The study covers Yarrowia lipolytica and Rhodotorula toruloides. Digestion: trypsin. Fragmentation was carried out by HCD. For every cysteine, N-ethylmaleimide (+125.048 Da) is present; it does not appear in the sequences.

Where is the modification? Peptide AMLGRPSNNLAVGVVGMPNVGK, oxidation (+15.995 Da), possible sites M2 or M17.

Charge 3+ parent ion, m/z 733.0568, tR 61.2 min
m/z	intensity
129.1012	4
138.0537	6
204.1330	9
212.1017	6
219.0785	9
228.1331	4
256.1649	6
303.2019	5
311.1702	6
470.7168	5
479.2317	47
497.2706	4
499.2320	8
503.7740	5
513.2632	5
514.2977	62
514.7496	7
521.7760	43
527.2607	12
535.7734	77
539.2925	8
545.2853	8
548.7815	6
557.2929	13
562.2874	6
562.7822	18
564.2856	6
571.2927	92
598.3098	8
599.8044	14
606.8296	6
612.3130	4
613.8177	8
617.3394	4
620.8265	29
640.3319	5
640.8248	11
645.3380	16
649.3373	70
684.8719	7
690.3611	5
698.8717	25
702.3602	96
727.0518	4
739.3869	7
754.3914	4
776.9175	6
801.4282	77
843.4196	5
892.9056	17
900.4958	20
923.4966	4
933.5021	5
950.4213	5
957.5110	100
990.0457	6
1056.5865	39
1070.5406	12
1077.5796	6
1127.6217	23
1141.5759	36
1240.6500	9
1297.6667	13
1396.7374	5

The peptide is AM[Oxidation]LGRPSNNLAVGVVGMPNVGK, with the modification on M2. On the basis of b11^2+ at 571.2927, y7 at 702.3602 and y10 at 957.5110, the site that fits is M2, not M17.

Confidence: 0.99
Annotated peaks: y1-H2O 129.1012, y2 204.1330, int. PN 212.1017, b2 219.0785, int. NL 228.1331, int. VGV 256.1649, y3 303.2019, int. PNV 311.1702, b9-NH3^2+ 470.7168, b9^2+ 479.2317, y5-NH3 497.2706, y5 514.2977, b10-NH3^2+ 527.2607, b10^2+ 535.7734, b5 545.2853, b11-H2O^2+ 562.2874, b11-NH3^2+ 562.7822, b11^2+ 571.2927, b12-NH3^2+ 612.3130, b12^2+ 620.8265, b13-H2O^2+ 640.3319, b13-NH3^2+ 640.8248, y6 645.3380, b13^2+ 649.3373, b14-NH3^2+ 690.3611, b14^2+ 698.8717, y7 702.3602, precursor-H2O^3+ 727.0518, b16^2+ 776.9175, y8 801.4282, b8 843.4196, y9 900.4958, y19^2+ 933.5021, y10 957.5110, y20^2+ 990.0457, y11 1056.5865, b10 1070.5406, b11-CH4SO 1077.5796, y12 1127.6217, b11 1141.5759, b12 1240.6500, b13 1297.6667, b14 1396.7374